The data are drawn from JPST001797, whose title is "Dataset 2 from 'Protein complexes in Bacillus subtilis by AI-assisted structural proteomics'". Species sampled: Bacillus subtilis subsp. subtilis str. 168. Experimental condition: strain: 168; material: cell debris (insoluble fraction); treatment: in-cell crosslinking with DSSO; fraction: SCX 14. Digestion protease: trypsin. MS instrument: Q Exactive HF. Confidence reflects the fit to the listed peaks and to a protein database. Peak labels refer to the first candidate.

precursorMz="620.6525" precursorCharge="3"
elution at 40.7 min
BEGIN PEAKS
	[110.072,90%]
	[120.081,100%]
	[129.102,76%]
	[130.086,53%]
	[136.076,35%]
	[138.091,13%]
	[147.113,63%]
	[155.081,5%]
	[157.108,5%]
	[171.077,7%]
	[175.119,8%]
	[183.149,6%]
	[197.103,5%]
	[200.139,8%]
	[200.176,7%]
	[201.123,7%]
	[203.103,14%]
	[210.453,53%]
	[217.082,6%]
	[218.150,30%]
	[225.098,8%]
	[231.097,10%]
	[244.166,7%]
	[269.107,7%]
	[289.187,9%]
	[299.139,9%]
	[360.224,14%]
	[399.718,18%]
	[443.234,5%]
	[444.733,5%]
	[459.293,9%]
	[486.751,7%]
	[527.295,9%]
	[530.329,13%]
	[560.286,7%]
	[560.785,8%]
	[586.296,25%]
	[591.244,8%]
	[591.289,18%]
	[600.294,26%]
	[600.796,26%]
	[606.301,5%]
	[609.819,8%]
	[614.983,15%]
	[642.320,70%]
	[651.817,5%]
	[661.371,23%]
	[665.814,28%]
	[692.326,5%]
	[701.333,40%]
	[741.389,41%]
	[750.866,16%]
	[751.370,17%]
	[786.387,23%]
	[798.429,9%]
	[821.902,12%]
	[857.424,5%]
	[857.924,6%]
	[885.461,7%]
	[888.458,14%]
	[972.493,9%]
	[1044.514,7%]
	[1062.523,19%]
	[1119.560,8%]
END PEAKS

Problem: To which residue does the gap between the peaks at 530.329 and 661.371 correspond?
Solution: gap=131.042; residue=methionine (M); residue mass=131.040

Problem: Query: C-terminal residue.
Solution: That is lysine (K).

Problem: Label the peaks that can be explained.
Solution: y1 at 147.113; y2 at 218.150; y3 at 289.187; y4 at 360.224; y5 at 459.293; y6 at 530.329; y7 at 661.371; y8 at 798.429; y8^2 at 399.718; y9 at 885.461; y9^2 at 443.234; y10 at 972.493; y10^2 at 486.751; y11 at 1119.560; y11^2 at 560.286; y12^2 at 609.819; b5 at 527.295; b6 at 642.320; b7 at 741.389; b8 at 888.458; b8^2 at 444.733; b10 at 1062.523; b11^2 at 600.294; b12^2 at 665.814; b13^2 at 701.333; b14^2 at 750.866; b15^2 at 786.387; b16^2 at 821.902; b17^2 at 857.424; y1-18 at 129.102; y1-17 at 130.086; y2-18 at 200.139; y2-17 at 201.123; b10-18 at 1044.514; b11-18^2 at 591.289; b13-18^2 at 692.326; precursor-17^3 at 614.983; internal SH-28 at 197.103; internal SH at 225.098; internal HM at 269.107; H immonium at 110.072; F immonium at 120.081; y11^2 M+1 at 560.785; b11^2 M+1 at 600.796; b14^2 M+1 at 751.370; b17^2 M+1 at 857.924

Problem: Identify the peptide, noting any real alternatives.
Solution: {"RIAADDVFSSHMAVAAAK": 0.99}

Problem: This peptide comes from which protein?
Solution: Beta-ketoacyl-[acyl-carrier-protein] synthase III 1 (fabHA, O34746), residues 43 to 60.

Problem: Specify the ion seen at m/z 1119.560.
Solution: The peak at m/z 1119.560 is assigned to y11, which represents the last 11 residues (FSSHMAVAAAK), charge 1+.

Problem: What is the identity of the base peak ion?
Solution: The ion observed at m/z 120.081 is F immonium. It represents the immonium ion of phenylalanine.